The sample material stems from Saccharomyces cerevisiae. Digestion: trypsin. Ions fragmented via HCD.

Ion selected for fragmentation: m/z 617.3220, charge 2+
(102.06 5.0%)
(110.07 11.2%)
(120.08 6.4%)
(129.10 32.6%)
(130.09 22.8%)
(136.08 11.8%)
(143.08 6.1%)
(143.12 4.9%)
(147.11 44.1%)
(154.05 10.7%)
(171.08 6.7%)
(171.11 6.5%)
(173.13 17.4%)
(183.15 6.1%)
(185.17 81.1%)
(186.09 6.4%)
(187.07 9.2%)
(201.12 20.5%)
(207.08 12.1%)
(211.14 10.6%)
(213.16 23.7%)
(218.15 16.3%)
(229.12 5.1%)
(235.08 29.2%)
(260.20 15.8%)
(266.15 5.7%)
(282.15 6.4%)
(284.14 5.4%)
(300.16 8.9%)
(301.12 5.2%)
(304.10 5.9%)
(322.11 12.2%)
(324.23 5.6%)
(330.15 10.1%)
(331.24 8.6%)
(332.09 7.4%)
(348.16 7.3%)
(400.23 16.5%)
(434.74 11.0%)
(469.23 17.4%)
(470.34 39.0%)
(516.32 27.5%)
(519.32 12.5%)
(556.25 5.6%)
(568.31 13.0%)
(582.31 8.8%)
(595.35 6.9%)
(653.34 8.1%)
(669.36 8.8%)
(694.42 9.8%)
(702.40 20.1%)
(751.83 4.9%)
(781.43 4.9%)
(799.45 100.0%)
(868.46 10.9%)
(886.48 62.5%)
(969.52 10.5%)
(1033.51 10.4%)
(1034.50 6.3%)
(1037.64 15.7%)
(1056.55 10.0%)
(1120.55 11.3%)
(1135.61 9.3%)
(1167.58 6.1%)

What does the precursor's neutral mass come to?
1232.629 Da = 2 × (m/z − 1.00728).

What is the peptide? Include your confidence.
LSM(+15.99)SPWGQLAK
Probability: 99%

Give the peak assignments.
y1-H2O = 129.10; y1-NH3 = 130.09; y1 = 147.11; a2 = 173.13; internal GQ = 186.09; b2 = 201.12; internal SM(+15.99)-CO = 207.08; y2 = 218.15; internal SM(+15.99) = 235.08; internal PW = 284.14; internal SM(+15.99)S-H2O = 304.10; internal SM(+15.99)S = 322.11; b3-H2O = 330.15; y3 = 331.24; b3 = 348.16; y7(2+) = 400.23; y8-H2O(2+) = 434.74; y5 = 516.32; internal PWGQLA = 653.34; y6 = 702.40; y7 = 799.45; y8 = 886.48; y9-CH4SO = 969.52; y9 = 1033.51; y10-CH4SO = 1056.55; y10 = 1120.55

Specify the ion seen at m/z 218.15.
m/z 218.15 = y2; the last 2 residues (AK), charge 1+.

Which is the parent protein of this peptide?
Large ribosomal subunit protein uL2m (RML2, P32611), residues 357 to 367.